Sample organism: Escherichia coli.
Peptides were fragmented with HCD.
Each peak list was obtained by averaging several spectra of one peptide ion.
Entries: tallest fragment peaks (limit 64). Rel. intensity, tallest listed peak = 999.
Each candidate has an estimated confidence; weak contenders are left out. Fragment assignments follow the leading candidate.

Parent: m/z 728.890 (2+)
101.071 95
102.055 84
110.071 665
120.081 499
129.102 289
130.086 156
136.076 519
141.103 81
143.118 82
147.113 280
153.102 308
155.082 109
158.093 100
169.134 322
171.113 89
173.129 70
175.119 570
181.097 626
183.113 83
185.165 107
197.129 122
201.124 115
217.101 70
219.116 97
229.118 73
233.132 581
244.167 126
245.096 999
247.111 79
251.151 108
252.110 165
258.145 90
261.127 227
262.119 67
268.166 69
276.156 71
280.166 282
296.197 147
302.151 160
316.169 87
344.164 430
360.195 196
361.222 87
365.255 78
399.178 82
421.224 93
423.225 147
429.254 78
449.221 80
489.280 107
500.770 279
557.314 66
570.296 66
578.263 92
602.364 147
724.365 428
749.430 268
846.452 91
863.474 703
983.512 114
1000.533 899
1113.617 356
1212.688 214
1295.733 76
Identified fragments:
175.12: y1
361.22: y3
489.28: y4
602.36: y5
749.43: y6
863.47: y7
1000.53: y8
500.77: y8++
1113.62: y9
557.31: y9++
1212.69: y10
245.10: b2
344.16: b3
158.09: y1-NH3
846.45: y7-NH3
983.51: y8-NH3
1295.73: y11-CH4SO
181.10: b2-CH4SO
280.17: b3-CH4SO
217.10: a2
316.17: a3
219.12: internal M(ox)V-CO
247.11: internal M(ox)V
251.15: internal IH
252.11: internal HN
262.12: internal NF
360.20: internal M(ox)VI
399.18: internal HNF
101.07: imm. Q
110.07: imm. H
120.08: imm. F
Possible peptides:
1) PM(ox)VIHNFLQSVR: very strong, 99%
Modified residues: oxidation on M2; Elemental formula: C65H105N19O17S; Backbone bonds with an ion: 9 of 11; Source protein: Fumarate hydratase class II (fumC, P05042); Residues: 363-374